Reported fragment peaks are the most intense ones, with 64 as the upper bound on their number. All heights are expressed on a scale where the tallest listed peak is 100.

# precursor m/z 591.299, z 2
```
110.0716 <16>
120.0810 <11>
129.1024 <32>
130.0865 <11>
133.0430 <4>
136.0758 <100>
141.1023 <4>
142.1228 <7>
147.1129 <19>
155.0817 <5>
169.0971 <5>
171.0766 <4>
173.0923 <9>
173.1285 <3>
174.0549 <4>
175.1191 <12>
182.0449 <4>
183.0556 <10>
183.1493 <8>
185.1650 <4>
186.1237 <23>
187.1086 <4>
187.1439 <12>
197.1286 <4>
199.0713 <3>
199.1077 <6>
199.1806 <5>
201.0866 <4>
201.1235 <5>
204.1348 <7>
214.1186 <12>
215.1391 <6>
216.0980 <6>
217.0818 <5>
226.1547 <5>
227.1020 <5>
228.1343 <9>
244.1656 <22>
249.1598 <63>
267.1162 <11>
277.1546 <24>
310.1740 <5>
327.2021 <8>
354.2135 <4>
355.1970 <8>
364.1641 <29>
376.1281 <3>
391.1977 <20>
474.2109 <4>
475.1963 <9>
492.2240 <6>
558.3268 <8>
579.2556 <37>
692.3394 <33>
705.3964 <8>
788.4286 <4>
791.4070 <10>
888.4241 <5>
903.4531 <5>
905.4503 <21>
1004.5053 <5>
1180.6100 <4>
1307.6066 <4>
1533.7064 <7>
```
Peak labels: 147.11 (y1+), 244.17 (y2+), 558.33 (y5+), 705.40 (y6+), 215.14 (b2+), 129.10 (y1-H2O+), 130.09 (y1-NH3+), 226.15 (y2-H2O+), 354.21 (y3-H2O+), 355.20 (y3-NH3+), 788.43 (y7-CH4SO+), 903.45 (y8-CH4SO+), 1004.51 (y9-CH4SO+), 197.13 (b2-H2O+), 187.14 (a2+), 120.08 (immonium F)
Ranked matches:
#1 ITDM[+15.9949]FSVQPK: 90%
Modifications: oxidation on M4 | Elemental formula: C52H84N12O17S | Monoisotopic mass: 1180.5798 Da | Matched intensity: 22% | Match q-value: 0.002 | Measured neutral mass: 1180.583 Da | Order not shown by the fragments: I1-T2, D3-M4, S6-Q8
Likely interfering peptide: YLNVISQC[+57.0215]GK (2+, m/z 591.30): 204.13 (y2+), 277.15 (b2+), 364.16 (y3+), 391.20 (b3+), 492.22 (y4+), 579.26 (y5+), 692.34 (y6+), 791.41 (y7+), 905.45 (y8+)

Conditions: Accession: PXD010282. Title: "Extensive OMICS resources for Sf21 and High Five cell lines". Organisms in this study: Spodoptera frugiperda and Trichoplusia ni. Peptides were generated by digestion with trypsin. Fragment m/z values are singly charged equivalents where a charge could be assigned, and as recorded otherwise.